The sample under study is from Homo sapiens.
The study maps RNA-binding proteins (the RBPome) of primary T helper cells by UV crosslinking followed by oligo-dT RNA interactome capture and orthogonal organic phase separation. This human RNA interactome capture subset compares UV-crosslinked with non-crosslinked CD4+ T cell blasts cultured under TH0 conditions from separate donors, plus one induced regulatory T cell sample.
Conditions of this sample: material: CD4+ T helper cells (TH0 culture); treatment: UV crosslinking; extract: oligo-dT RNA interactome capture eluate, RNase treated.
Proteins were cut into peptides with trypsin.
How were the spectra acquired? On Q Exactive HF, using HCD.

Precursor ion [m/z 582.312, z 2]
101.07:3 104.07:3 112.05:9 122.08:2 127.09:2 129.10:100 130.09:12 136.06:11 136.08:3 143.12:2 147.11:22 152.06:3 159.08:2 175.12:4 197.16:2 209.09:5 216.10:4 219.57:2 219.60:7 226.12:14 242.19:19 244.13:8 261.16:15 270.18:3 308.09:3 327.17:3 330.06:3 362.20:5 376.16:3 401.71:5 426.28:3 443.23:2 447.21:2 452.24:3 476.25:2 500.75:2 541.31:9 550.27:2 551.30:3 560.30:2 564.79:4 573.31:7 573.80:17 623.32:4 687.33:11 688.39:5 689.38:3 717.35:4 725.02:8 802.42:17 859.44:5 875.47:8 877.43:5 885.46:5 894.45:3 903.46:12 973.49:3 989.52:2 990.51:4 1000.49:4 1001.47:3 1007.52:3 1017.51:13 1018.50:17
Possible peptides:
#1 (cam)-VIRDFNTNK, fairly confident
Modified residues: carbamidomethylation on the N-terminus
Monoisotopic mass: 1162.6095 Da
Intensity explained: 68%
Backbone bonds with an ion: 8 of 8
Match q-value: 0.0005
Neutral mass: 1162.609 Da
Order not shown by the fragments: none
Fragment assignments: 129.10 = a1, 130.09 = y1-NH3, 147.11 = y1, 216.10 = int. NT, 242.19 = a2, 244.13 = y2-NH3, 261.16 = y2, 270.18 = b2, 362.20 = y3, 401.71 = b6^2, 426.28 = b3, 443.23 = b7-H2O^2, 452.24 = b7^2, 476.25 = y4, 500.75 = b8-NH3^2, 541.31 = b4, 573.31 = precursor-H2O^2, 573.80 = precursor-NH3^2, 623.32 = y5, 688.39 = b5, 802.42 = b6, 875.47 = a7, 877.43 = y7-NH3, 885.46 = b7-H2O, 894.45 = y7, 903.46 = b7, 989.52 = y8-H2O, 990.51 = y8-NH3, 1000.49 = b8-NH3, 1007.52 = y8, 1017.51 = b8